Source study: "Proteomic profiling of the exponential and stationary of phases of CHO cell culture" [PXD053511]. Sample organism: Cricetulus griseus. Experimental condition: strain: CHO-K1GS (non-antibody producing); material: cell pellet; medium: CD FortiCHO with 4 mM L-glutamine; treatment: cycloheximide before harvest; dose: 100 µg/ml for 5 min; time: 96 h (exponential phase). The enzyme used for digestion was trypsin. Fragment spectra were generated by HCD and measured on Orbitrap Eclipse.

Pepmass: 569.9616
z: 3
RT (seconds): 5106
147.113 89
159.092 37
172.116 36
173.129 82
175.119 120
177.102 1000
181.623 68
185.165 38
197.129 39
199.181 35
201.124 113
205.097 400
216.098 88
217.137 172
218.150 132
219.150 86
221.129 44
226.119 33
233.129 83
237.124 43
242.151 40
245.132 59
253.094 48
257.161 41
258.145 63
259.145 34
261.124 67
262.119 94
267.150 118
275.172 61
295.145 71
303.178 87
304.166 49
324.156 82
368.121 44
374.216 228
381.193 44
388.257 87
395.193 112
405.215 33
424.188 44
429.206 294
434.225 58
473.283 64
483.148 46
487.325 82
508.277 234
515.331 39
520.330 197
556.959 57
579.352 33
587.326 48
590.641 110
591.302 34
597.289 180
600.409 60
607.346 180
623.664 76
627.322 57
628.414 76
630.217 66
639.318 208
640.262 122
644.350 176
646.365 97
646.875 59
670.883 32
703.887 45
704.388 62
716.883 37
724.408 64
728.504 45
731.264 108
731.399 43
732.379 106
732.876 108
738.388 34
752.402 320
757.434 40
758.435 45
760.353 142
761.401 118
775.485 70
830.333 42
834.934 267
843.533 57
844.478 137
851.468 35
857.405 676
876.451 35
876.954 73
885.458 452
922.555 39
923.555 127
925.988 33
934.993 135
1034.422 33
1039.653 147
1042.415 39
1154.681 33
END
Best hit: MLPPEALVPYYTDAK 99%
Modifications: none
Elemental formula: C80H122N16O23S
Theoretical neutral mass: 1706.8589 Da
Error: +2.4 ppm
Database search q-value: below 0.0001
Precursor neutral mass: 1706.863 Da
Residues whose order the peaks leave open: M1-L2, P3-A6, T12-D13
Peak annotations: y1 (147.11), y2-NH3 (201.12), a2 (217.14), y2 (218.15), b2 (245.13), int PPE (324.16), int PPEA (395.19), int PYY (424.19), y7 2+ (429.21), y4 (434.23), int PPEAL (508.28), y5 (597.29), int PPEALV (607.35), b6 (639.32), int PYYTD (640.26), a7 (724.41), y13 2+ (732.38), y13 2+ isotope (732.88), b7 (752.40), y6 (760.35), b8 (851.47), y7 (857.41)
Apparently also in the isolation window: YTYMEEMLGNVAGAR, 3+, precursor 568.93. Ions: y1 (175.12), y3 (303.18), y4 (374.22), y5 (473.28), y6 (587.33), y7 (644.35), y8 (757.43)